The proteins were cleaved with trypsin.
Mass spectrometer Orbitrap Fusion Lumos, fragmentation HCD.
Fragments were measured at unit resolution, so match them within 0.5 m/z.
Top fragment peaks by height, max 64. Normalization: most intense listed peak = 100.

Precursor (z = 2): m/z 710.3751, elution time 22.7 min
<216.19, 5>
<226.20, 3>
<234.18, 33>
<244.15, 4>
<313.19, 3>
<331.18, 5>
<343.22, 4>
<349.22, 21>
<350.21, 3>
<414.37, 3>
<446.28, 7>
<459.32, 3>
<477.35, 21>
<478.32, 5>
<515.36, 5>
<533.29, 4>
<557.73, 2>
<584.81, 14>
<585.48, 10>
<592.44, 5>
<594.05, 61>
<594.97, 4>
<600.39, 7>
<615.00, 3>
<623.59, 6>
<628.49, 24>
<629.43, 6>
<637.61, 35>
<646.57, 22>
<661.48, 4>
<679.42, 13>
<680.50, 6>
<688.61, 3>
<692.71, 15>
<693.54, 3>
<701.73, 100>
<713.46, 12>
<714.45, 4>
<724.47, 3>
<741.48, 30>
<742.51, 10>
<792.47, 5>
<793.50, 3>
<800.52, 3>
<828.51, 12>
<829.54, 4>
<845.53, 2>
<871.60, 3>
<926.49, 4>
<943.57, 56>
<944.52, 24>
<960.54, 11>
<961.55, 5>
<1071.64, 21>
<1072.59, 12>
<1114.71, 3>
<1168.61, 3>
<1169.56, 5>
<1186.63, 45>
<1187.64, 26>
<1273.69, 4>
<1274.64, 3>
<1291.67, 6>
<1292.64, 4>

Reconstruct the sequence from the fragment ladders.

The uncharged mass of the precursor at m/z 710.3751 (2+) is 1418.736 Da.

The y series goes from the C-terminus, and its starting value is water plus a proton (19.018):
y2 234.18: +215.16 = possibly K/Q + S, or N + T (order not shown)
y3 349.22: +115.04 = D
y4 477.35: +128.13 = K/Q
y5 592.44: +115.09 = D
y6 679.42: +86.98 = S
y7 792.47: +113.05 = L/I
Beyond the last y ion, up to the whole peptide (MH+): 627.27 = a stretch of undetermined residues

b series, read from the N-terminus, starting from a proton (1.007):
b 343.22: +342.21 = possibly R + W (order not shown)
b 414.37: +71.15 = A
b 515.36: +100.99 = T
b 628.49: +113.13 = L/I
b 741.48: +112.99 = L/I
b 828.51: +87.03 = S
b 943.57: +115.06 = D
b 1071.64: +128.07 = K/Q
b 1186.63: +114.99 = D
b 1273.69: +87.06 = S
MH+ minus water minus the last b ion: 128.04 = K/Q

Partial sequence: {342.21}ATLLSD(K/Q)DS(K/Q). Each L may be isoleucine.

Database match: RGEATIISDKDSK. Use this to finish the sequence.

Gap 342.21 -> RGE (342.165)
Calculated mass 1418.737 Da; observed 1418.736 Da.

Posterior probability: 0.99
Fragment annotation: 216.19 = y2-H2O; 234.18 = y2; 343.22 = b3; 349.22 = y3; 350.21 = y3 isotope; 414.37 = b4; 459.32 = y4-H2O; 477.35 = y4; 478.32 = y4 isotope; 515.36 = b5; 584.81 = b11-H2O 2+; 592.44 = y5; 594.05 = b11 2+; 600.39 = a6; 628.49 = b6; 629.43 = b6 isotope; 637.61 = b12 2+; 679.42 = y6; 680.50 = y6 isotope; 701.73 = prec-H2O 2+; 713.46 = a7; 724.47 = b7-NH3; 741.48 = b7; 742.51 = b7 isotope; 792.47 = y7; 793.50 = y7 isotope; 800.52 = a8; 828.51 = b8; 829.54 = b8 isotope; 926.49 = b9-NH3; 943.57 = b9; 944.52 = b9 isotope; 1071.64 = b10; 1072.59 = b10 isotope; 1168.61 = b11-H2O; 1169.56 = b11-NH3; 1186.63 = b11; 1187.64 = b11 isotope; 1273.69 = b12; 1274.64 = b12 isotope